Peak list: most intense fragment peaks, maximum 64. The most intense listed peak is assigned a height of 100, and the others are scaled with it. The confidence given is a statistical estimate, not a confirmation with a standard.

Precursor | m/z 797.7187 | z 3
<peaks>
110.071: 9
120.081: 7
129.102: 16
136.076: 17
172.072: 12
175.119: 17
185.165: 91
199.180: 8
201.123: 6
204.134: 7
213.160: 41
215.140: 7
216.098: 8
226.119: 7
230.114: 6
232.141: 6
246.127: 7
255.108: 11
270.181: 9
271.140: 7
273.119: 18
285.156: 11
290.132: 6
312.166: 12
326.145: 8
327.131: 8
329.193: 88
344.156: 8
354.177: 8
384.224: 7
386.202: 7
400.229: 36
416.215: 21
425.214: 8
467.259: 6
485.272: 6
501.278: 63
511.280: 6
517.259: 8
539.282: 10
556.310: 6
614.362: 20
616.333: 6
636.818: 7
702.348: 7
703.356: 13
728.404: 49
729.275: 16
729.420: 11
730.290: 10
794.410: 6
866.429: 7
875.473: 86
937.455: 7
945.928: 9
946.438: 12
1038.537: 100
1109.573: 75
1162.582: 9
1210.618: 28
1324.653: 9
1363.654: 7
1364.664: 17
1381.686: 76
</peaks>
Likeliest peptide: GYC[+57.0215]M[+15.9949]NRIVGNTAYFNITAPGR [99%]
Modifications: carbamidomethylation on C3 and oxidation on M4
Mass error: +3.5 ppm
Bond coverage: 13 of 20
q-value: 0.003
Source protein: Transglutaminase-like domain-containing protein (DPMN_165243, A0A9D4EVQ6)
Residues: 1024-1044
Peptide ends: one end was not made by the enzyme
Identified fragments:
1038.537,y9
185.165,int(IV-CO)
329.193,y3
875.473,y8
1381.686,y13
1109.573,y10
501.278,y5
728.404,y7
213.160,int(IV)
400.229,y4
1210.618,y11
614.362,y6
273.119,int(GNT)
136.076,imm Y
175.119,y1
1364.664,y13-NH3
312.166,y3-NH3
946.438,b16++ isotope
172.072,int(GN)
255.108,int(GNT-H2O)
270.181,int(IVG)
1324.653,y12
945.928,b16++
216.098,int(NT)
344.156,int(GNTA)
271.140,int(VGN)
384.224,int(IVGN)
215.140,int(IT)
226.119,int(APG)
120.081,imm F
232.141,y2

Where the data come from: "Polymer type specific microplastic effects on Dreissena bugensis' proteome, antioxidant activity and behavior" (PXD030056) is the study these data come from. The sample was sourced from Dreissena rostriformis bugensis. Conditions of this sample: material: digestive gland. Digestion: trypsin. The mass spectrometer used for acquisition was Q Exactive HF-X.